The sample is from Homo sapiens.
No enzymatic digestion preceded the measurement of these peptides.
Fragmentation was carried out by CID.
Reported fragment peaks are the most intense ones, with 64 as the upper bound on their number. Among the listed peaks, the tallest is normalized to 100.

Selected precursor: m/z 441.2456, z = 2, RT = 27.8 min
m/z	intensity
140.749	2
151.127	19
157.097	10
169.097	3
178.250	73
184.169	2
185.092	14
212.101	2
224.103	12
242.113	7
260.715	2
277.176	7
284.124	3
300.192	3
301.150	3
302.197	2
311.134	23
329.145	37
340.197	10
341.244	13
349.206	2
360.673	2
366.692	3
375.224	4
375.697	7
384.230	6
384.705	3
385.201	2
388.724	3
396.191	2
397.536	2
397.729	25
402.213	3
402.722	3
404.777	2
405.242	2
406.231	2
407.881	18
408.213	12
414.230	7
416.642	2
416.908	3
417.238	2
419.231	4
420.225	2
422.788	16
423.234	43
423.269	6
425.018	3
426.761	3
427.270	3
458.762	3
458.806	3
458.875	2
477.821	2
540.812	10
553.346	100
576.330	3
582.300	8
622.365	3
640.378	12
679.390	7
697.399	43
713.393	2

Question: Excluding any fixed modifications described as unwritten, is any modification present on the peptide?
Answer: Negative.

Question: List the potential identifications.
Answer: SPGSPRPAL
Probability correct: 0.99

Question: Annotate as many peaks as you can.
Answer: a2 157.097; PA internal 169.097; b2 185.092; b3-H2O 224.103; b3 242.113; y5^2 277.176; y3 300.192; a4 301.150; b4-H2O 311.134; b4 329.145; y7-H2O^2 340.197; y7^2 349.206; b8-H2O^2 366.692; b8^2 375.697; y8-H2O^2 388.724; y8^2 397.729; y5 553.346; b6 582.300; y6-H2O 622.365; y6 640.378; y7-H2O 679.390; y7 697.399

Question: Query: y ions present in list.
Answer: y3, y5, y6, y7 and y8.

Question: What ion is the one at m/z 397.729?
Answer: The ion y8^2 gives the peak at m/z 397.729; it corresponds to the last 8 residues (PGSPRPAL), charge 2+.

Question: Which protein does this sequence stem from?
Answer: DNA replication factor Cdt1 (CDT1, Q9H211), residues 391 to 399.